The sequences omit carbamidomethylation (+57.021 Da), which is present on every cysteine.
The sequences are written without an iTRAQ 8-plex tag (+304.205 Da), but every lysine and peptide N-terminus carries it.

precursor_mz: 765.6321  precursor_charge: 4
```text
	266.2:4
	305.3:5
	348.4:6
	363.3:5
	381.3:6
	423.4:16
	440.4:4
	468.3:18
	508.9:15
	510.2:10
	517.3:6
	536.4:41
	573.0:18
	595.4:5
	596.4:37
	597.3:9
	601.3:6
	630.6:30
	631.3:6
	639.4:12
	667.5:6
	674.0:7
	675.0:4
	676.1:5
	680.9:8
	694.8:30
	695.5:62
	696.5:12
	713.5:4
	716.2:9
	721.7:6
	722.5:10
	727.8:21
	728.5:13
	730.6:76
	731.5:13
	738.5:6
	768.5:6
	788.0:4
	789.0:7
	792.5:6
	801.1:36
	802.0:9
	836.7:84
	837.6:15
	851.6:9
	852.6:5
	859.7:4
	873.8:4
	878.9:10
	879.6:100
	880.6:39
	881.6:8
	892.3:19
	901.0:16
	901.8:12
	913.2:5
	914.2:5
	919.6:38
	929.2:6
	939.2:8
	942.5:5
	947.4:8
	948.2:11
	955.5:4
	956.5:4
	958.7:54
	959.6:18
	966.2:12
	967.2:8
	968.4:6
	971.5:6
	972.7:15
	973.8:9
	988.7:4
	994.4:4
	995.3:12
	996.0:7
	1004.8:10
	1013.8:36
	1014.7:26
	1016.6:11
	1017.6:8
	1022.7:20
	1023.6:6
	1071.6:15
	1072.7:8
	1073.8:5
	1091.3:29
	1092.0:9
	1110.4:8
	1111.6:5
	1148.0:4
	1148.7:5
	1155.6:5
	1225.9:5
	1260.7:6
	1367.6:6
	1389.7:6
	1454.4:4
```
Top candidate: YQVAIHQDEPDICDKSEFTR - 90%
PTMs: only the fixed ones; Calculated monoisotopic mass: 3058.5280 Da; Explained intensity: 58%; Backbone bonds with an ion: 14 of 19; From protein: Arginyl-tRNA--protein transferase 1 (Ate1, A0A8I6AL43); Protein positions: 343-362; Observed mass: 3058.499 Da; Residues whose order the peaks leave open: A4-I5, C13-D14, S16-E17, F18-R20
Ion assignments: [(423.4, "y3+"), (468.3, "b1+"), (508.9, "b6++"), (536.4, "y6++"), (573.0, "b7++"), (596.4, "b2+"), (597.3, "b2+ 13C"), (630.6, "b8++"), (639.4, "y5+"), (667.5, "a3+"), (674.0, "y8++"), (695.5, "b3+"), (696.5, "b3+ 13C"), (727.8, "y15+++"), (730.6, "y9++"), (788.0, "y10++"), (801.1, "b11++"), (836.7, "y11++"), (851.6, "a5+"), (879.6, "b5+"), (880.6, "b5+ 13C"), (901.0, "y12++"), (958.7, "y13++"), (988.7, "a6+"), (995.3, "b14++"), (1016.6, "b6+"), (1017.6, "b6+ 13C"), (1022.7, "y14++"), (1071.6, "y6+"), (1072.7, "y6+ 13C"), (1091.3, "y15++")]

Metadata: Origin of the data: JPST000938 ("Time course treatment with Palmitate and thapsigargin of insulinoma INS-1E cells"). Biological source: Rattus rattus. Sample details: material: INS-1E insulinoma cells; strain: INS-1E. For digestion, trypsin was used. MS2 spectra: CID, acquired on LTQ Orbitrap Velos. Fragments were measured at unit resolution, so match them within 0.5 m/z.